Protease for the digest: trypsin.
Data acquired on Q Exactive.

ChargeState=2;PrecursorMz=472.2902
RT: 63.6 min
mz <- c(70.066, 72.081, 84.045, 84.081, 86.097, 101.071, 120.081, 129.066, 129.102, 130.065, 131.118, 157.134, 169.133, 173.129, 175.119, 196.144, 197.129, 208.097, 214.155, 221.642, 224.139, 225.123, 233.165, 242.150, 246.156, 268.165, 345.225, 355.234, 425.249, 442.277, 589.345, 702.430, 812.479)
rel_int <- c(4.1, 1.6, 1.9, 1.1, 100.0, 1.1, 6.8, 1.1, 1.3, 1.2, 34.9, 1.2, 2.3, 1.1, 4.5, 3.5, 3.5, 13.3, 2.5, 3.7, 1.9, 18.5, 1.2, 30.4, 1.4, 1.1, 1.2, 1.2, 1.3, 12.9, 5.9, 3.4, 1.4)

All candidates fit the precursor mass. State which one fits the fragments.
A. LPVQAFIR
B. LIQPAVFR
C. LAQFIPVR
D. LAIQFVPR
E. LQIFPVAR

(E)
For the b and y ions, the match counts are 1 for A, 3 for B, 1 for C, 1 for D and 9 for E.

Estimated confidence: confident, 99%
Fragment ions:
immonium L/I	86.097
b2	242.150
b2-NH3	225.123
y4	442.277
immonium F	120.081
y5	589.345
y1	175.119
immonium P	70.066
y4++	221.642
PV internal	197.129
y6	702.430
a2	214.155
PV-CO internal	169.133
immonium Q-NH3	84.045
b2-H2O	224.139
immonium V	72.081
y2	246.156
y4-NH3	425.249
b3	355.234
y3	345.225
immonium Q	101.071
PVA internal	268.165